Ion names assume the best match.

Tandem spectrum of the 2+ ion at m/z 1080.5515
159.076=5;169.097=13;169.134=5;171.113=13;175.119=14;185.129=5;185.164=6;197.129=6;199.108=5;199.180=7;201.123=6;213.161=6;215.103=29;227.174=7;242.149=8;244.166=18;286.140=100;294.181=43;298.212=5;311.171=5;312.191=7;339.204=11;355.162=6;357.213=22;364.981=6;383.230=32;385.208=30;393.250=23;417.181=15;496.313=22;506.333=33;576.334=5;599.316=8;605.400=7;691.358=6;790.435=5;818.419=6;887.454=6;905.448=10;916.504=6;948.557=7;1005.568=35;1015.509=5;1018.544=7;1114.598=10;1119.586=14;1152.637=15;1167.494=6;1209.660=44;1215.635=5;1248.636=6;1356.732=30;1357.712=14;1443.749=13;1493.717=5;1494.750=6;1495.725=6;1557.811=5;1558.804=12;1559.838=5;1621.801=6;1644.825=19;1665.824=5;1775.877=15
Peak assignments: y2 at 294.181; y3 at 393.250; y4 at 506.333; y5 at 605.400; y9 at 948.557; y10 at 1005.568; y11 at 1152.637; y12 at 1209.660; y13 at 1356.732; y14 at 1443.749; y15 at 1557.811; y16 at 1644.825; y17 at 1775.877; b2 at 215.103; b3 at 286.140; b4 at 385.208; a4 at 357.213; GT internal at 159.076; AV internal at 171.113; VL-CO internal at 185.164; VL internal at 213.161; DAVM internal at 417.181
Best hit: VDAVMSNSFGFGGTNAVLVFK, 0.90
Chemical formula: C98H150N24O29S
Precursor mass error: +7.6 ppm
Share of listed intensity explained: 59%
Stretches of unproven order: V1-D2, G13-A16, F20-K21

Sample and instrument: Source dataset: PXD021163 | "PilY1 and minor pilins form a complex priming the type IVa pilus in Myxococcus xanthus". Sample organism: Myxococcus xanthus DK 1622. Conditions of this sample: strain: DK1622 derivative. The proteins underwent trypsin digestion. Acquired on Q Exactive.